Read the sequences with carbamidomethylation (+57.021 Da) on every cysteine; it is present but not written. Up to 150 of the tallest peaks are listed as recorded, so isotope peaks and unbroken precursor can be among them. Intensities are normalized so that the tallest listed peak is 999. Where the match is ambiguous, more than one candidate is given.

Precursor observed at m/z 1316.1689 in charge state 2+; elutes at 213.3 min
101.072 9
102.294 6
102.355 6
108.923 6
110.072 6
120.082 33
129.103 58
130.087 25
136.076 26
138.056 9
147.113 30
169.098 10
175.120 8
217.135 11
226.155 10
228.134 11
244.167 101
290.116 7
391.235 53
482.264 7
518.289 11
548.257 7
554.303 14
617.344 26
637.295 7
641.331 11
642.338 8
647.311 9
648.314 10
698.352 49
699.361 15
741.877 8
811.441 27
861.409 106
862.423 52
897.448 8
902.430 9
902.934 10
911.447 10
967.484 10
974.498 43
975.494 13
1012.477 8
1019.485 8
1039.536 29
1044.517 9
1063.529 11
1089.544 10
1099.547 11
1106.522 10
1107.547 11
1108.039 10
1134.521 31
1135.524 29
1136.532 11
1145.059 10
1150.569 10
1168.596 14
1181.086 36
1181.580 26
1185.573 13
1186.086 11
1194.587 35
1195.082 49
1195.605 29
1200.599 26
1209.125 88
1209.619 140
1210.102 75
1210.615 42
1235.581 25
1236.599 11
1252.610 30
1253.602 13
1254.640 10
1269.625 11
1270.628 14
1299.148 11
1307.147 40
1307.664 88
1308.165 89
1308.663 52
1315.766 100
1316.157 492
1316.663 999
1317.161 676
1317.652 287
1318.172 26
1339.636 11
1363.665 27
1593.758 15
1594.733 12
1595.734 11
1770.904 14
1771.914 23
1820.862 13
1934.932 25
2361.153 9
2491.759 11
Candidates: {"VDVFREDLCTKTENLLGSYFPK": "near certain, 99%"}
PTMs: only the fixed ones
Molecular formula: C118H183N29O37S
Monoisotopic mass: 2630.3050 Da
Precursor error: +6.9 ppm
Matched intensity: 83%
Backbone bonds with an ion: 15 of 21
Protein: Proteasome activator complex subunit 1 (PSME1, Q06323)
Taxon: Homo sapiens
Precursor neutral mass: 2630.323 Da
Peaks accounted for: 120.08 = immonium F, 129.10 = y1-H2O, 130.09 = y1-NH3, 136.08 = immonium Y, 147.11 = y1, 226.16 = y2-H2O, 228.13 = int. NL, 244.17 = y2, 391.24 = y3, 554.30 = y4, 617.34 = b5, 641.33 = y5, 642.34 = y5 isotope, 698.35 = y6, 699.36 = y6 isotope, 811.44 = y7, 861.41 = b7, 902.43 = b15-NH3 2+, 902.93 = b15-NH3 2+ isotope, 967.48 = b16 2+, 974.50 = b8, 975.49 = b8 isotope, 1039.54 = b18 2+, 1134.52 = b9, 1135.52 = b9 isotope, 1136.53 = b9 2nd isotope, 1150.57 = y10-NH3, 1185.57 = b20-H2O 2+, 1194.59 = b20 2+, 1195.08 = b20 2+ isotope, 1200.60 = y20-NH3 2+, 1209.13 = y20 2+, 1209.62 = y20 2+ isotope, 1235.58 = b10, 1307.15 = precursor-H2O 2+, 1307.66 = precursor-NH3 2+, 1308.17 = precursor-NH3 2+ isotope, 1308.66 = precursor-NH3 2+ 2nd isotope, 1316.16 = precursor 2+, 1316.66 = precursor 2+ isotope, 1317.16 = precursor 2+ 2nd isotope, 1317.65 = precursor 2+ 3rd isotope, 1363.67 = b11, 1593.76 = b13, 1770.90 = y15, 1771.91 = y15 isotope, 1820.86 = b15

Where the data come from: Sample origin: Homo sapiens. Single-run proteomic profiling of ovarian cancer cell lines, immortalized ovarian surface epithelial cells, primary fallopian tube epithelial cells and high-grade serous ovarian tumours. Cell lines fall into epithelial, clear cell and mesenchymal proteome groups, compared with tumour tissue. The protease used was trypsin. Peptides were fragmented with HCD.